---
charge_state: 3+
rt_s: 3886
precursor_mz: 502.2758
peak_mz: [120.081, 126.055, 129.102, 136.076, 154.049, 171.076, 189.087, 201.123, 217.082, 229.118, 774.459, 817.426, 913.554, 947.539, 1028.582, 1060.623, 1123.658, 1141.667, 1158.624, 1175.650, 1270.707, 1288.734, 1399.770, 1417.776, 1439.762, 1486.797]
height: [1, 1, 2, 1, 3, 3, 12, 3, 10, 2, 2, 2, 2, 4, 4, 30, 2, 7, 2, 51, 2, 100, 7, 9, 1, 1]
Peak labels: 947.539 -> y7, 1060.623 -> y8, 1175.650 -> y9, 1288.734 -> y10, 1417.776 -> y11, 217.082 -> b2, 817.426 -> y6-NH3, 1158.624 -> y9-NH3, 1399.770 -> y11-H2O, 189.087 -> a2, 201.123 -> internal-ID-CO, 229.118 -> internal-ID, 120.081 -> Imm-F
Possible sequences:
- SEIDLLNIRREF: fairly high
PTMs: none; Monoisotopic mass: 1503.8045 Da; Taxon: Homo sapiens; Neutral mass: 1503.806 Da

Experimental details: The sample was prepared from Homo sapiens. The sample: strain: C8166; material: T cell line cells; treatment: uninfected; extract: HLA class I-bound peptides (W6/32 immunoprecipitation). The spectra come from peptides that were not subjected to protease digestion. Mass spectrometer: Orbitrap Fusion Lumos.